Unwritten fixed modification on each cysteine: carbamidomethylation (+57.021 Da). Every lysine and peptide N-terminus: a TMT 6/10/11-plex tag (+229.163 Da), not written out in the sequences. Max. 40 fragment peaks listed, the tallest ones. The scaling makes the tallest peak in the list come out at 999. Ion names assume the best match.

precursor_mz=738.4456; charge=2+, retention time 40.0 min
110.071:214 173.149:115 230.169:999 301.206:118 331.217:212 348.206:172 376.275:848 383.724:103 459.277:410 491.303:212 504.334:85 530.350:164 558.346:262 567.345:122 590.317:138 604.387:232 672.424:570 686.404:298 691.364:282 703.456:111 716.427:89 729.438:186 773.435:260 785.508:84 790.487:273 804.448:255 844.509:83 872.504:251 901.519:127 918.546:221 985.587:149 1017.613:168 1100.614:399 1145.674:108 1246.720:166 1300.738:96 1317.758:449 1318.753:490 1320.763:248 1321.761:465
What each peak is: 376.28 is y1 +K; 491.30 is y2 +D; 604.39 is y3 +I; 703.46 is y4 +V; 790.49 is y5 +S; 918.55 is y6 +Q; 1017.61 is y7 +V; 1145.67 is y8 +Q; 331.22 is b1 +T; 459.28 is b2 +Q; 558.35 is b3 +V; 686.40 is b4 +Q; 773.44 is b5 +S; 872.50 is b6 +V; 985.59 is b7 +I; 1100.61 is b8 +D; 901.52 is y6-NH3; 530.35 is a3; 844.51 is a6; 729.44 is precursor-H2O++; 230.17 is intact tag
Possible sequences:
#1 TQVQSVIDK (confident, 99%)
Formula: C59[13C]8H116N14[15N]2O20
Theoretical neutral mass: 1474.8761 Da
Bonds covered: 8 of 8
Species: Mus musculus
Observed mass: 1474.877 Da
Order taken from the database: none

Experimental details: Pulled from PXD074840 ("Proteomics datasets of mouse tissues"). Source organism: Mus musculus. The digestion used trypsin. Instrument = Orbitrap Exploris 240; fragmentation = HCD.